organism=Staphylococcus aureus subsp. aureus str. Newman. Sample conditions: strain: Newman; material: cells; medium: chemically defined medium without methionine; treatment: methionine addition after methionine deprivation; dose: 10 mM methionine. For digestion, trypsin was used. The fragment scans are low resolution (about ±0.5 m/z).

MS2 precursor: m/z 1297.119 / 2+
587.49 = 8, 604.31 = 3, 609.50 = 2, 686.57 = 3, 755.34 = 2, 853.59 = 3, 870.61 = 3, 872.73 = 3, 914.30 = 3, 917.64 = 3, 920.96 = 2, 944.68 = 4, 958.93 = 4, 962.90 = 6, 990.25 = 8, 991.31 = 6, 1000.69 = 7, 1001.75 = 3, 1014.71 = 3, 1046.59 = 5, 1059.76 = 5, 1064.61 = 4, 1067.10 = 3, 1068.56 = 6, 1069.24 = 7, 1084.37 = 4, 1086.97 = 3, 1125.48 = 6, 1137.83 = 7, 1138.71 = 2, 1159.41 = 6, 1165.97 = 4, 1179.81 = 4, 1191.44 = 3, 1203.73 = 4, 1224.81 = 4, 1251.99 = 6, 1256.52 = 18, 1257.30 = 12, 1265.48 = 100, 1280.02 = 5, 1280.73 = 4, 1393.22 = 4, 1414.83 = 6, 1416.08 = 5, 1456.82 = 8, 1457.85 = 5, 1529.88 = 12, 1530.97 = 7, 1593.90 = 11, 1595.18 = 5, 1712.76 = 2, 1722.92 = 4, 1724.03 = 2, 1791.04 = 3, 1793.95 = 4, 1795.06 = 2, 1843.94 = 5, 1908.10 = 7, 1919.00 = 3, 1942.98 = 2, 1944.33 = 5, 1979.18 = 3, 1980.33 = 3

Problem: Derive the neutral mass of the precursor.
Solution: It is 2592.223 Da, since (m/z − 1.00728) × 2 gives that value.

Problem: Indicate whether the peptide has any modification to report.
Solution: Yes, list oxidation on M15.

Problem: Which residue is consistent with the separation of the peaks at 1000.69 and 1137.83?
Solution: Here the gap is 137.14, a match for histidine (H) with its residue mass of 137.06.

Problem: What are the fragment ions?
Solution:
b7 686.57
b9-H2O 853.59
y8 917.64
y17++ 990.25
b10 1000.69
b10 iso1 1001.75
y9 1064.61
b11 1137.83
b11 iso1 1138.71
y10 1179.81
b13 1414.83
y12 1456.82
y12 iso1 1457.85
b14 1529.88
b14 iso1 1530.97
y13 1593.90
y14 1722.92
y14 iso1 1724.03
b16 1791.04
y15 1793.95
y15 iso1 1795.06
y16 1908.10

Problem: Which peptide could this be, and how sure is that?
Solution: {"VLMSALANAEHNYDM[+15.9949]NTDELVVK": 0.99}

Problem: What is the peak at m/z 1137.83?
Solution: At m/z 1137.83: b11, corresponding to the first 11 residues (VLMSALANAEH), charge 1+.